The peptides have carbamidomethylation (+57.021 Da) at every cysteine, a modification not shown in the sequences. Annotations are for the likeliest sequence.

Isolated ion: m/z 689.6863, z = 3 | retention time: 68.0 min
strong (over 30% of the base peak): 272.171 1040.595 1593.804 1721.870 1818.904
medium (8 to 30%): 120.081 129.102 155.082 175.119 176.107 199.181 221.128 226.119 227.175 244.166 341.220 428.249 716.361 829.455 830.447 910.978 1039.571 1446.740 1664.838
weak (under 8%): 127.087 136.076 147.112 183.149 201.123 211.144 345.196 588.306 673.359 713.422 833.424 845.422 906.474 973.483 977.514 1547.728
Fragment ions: {"175.119": "y(1) +R", "272.171": "y(2) +P", "673.359": "y(11)(2+)", "1446.740": "y(12) +T", "1593.804": "y(13) +F", "1664.838": "y(14) +A", "1721.870": "y(15) +G", "1818.904": "y(16) +P", "845.422": "y(7)-17", "973.483": "y(8)-17", "221.128": "a(2)", "127.087": "int. PG-28", "155.082": "int. PG", "226.119": "int. PGA", "120.081": "Imm-F"}
Putative peptide: FTPGAFTNQIQSAFREPR, probability 90%
PTMs: none | Elemental formula: C93H139N27O27 | Calculated mass: 2066.0334 Da | Intensity explained: 59% | Backbone bonds with an ion: 8 of 17 | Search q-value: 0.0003 | Species: Apis mellifera | Observed mass: 2066.037 Da

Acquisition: organism=Apis mellifera. The proteins had been digested by trypsin. Spectra from Q Exactive.